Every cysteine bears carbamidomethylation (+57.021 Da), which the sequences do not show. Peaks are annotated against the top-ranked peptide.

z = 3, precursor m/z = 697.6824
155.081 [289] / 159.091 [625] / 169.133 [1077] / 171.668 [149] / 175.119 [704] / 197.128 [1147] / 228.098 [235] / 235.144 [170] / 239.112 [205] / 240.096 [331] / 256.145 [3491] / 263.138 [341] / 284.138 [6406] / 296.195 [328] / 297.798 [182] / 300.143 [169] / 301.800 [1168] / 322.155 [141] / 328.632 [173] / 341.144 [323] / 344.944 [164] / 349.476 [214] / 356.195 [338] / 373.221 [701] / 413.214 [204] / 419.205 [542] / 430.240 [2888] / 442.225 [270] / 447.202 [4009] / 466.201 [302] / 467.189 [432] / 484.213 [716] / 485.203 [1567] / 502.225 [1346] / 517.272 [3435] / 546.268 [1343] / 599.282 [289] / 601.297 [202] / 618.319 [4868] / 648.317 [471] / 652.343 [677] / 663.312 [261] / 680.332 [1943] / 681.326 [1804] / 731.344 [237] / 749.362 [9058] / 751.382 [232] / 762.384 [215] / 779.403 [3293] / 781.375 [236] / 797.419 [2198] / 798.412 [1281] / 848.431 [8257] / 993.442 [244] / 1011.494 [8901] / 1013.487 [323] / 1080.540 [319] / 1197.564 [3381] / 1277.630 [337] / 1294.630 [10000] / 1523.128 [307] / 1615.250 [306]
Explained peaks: y1 +R 175.119, y3 +PT 373.221, y4 +G 430.240, y5 +S 517.272, y6 +T 618.319, y7 +M 749.362, y8 +V 848.431, y9 +Y 1011.494, y10 +W 1197.564, y11 +P 1294.630, b5 502.225, b6 +P 599.282, b8 +VV 797.419, b10 +PW 1080.540, y3-NH3 356.195, y4-NH3 413.214, y6-NH3 601.297, y7-H2O 731.344, b2-H2O 239.112, b2-NH3 240.096, b3-NH3 341.144, b5-H2O 484.213, b5-NH3 485.203, b7-H2O 680.332, b7-NH3 681.326, b8-H2O 779.403, internal GP 155.081, internal PV-CO 169.133, internal PV 197.128, internal YV-CO 235.144, internal PW-CO 256.145, internal YV 263.138, internal PW 284.138, internal PVV 296.195, internal PWY 447.202, internal VPWY 546.268, W immonium 159.091
Possible identities:
1. QQTGSPVVPWYVMTSGPTR (0.99)
Modifications: none
Chemical formula: C93H143N25O28S
Theoretical neutral mass: 2090.0255 Da
Precursor mass error: -0.1 ppm
Cleavages seen: 12 of 18
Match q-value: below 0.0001
From protein: UDP-N-acetylglucosamine diphosphorylase (SMACR_12608, A0A8S9A7S6)
Residues: 162-180
Measured neutral mass: 2090.025 Da

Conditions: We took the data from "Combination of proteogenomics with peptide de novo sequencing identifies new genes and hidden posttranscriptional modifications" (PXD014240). Organism(s): Sordaria macrospora. Protease: trypsin.